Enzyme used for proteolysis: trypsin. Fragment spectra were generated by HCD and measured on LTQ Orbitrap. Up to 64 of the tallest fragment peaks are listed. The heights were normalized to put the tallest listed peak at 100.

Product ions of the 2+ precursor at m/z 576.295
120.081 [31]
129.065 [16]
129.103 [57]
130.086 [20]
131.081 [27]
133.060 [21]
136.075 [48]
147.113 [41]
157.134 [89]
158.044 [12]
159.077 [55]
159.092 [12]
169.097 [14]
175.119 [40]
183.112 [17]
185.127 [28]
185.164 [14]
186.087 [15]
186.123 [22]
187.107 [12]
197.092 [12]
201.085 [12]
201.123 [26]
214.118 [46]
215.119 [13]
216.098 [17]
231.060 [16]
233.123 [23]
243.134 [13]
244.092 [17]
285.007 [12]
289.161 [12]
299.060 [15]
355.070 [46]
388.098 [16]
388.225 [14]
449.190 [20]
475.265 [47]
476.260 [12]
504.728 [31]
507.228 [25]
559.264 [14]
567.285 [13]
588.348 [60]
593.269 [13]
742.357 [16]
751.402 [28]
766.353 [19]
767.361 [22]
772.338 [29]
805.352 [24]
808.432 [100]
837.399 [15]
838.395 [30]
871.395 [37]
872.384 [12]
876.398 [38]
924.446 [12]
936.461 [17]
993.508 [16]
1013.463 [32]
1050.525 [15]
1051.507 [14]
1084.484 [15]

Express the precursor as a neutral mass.
With 1.00728 as the proton mass, (m/z − 1.00728) × 2 = 1150.575 Da.

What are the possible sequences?
TGGQGYLSVNR 99%

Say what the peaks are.
- a(2), 131.08
- immonium Y, 136.08
- b(2), 159.08
- y(1), 175.12
- b(3), 216.10
- y(2), 289.16
- y(3), 388.23
- y(4), 475.27
- precursor-H2O^2, 567.29
- y(5), 588.35
- y(6), 751.40
- y(7), 808.43
- y(9), 993.51
- y(10), 1050.53

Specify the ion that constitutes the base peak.
The ion y(7) accounts for m/z 808.432: the last 7 residues (GYLSVNR), charge 1+.

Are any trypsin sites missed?
It has none.

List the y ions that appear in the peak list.
y1, y2, y3, y4, y5, y6, y7, y9 and y10.